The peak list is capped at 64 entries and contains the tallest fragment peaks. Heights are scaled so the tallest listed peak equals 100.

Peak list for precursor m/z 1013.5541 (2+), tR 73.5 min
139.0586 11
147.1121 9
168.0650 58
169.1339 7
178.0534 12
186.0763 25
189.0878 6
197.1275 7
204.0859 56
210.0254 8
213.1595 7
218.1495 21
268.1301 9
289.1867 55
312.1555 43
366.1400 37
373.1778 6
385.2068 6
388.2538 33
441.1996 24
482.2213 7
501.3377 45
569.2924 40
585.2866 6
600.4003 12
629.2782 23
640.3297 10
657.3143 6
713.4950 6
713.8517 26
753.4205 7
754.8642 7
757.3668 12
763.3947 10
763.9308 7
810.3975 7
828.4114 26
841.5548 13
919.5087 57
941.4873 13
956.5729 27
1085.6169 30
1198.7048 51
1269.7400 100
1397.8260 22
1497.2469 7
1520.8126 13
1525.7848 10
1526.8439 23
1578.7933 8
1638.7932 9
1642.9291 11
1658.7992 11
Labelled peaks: 147.1121 y(1), 169.1339 internal PV-CO, 189.0878 b(2), 197.1275 internal PV, 213.1595 internal LV, 218.1495 y(2), 268.1301 b(3)-H2O, 289.1867 y(3), 312.1555 internal PVD, 385.2068 b(4), 388.2538 y(4), 441.1996 internal PVDE, 482.2213 b(5)-H2O, 501.3377 y(5), 569.2924 internal PVDEK, 600.4003 y(6), 629.2782 b(6), 640.3297 internal PVDEKA, 657.3143 b(12) 2+, 713.4950 y(7), 713.8517 b(13) 2+, 754.8642 b(14)-NH3 2+, 757.3668 b(7), 763.3947 b(14) 2+, 763.9308 y(14) 2+, 810.3975 b(8)-H2O, 828.4114 b(8), 841.5548 y(8), 919.5087 y(17) 2+, 941.4873 b(9), 956.5729 y(9), 1085.6169 y(10), 1198.7048 y(11), 1269.7400 y(12), 1397.8260 y(13), 1525.7848 b(14)
ID: TSPVDEKALQ[Deamidated]DQLVLVAAK
Confidence in the match: 0.99
PTMs: deamidation on Q10
Elemental formula: C89H152N22O31
Error: -2.8 ppm
From protein: Angiotensinogen (AGT, P01019)
Protein positions: 67-85

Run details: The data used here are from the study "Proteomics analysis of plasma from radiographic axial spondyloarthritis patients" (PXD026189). Sampled organism(s): Homo sapiens. Sample details: material: depleted plasma; treatment: adalimumab; clinical group: axial spondyloarthritis, responder. The proteins were cleaved with trypsin. Spectra were acquired on Q Exactive HF.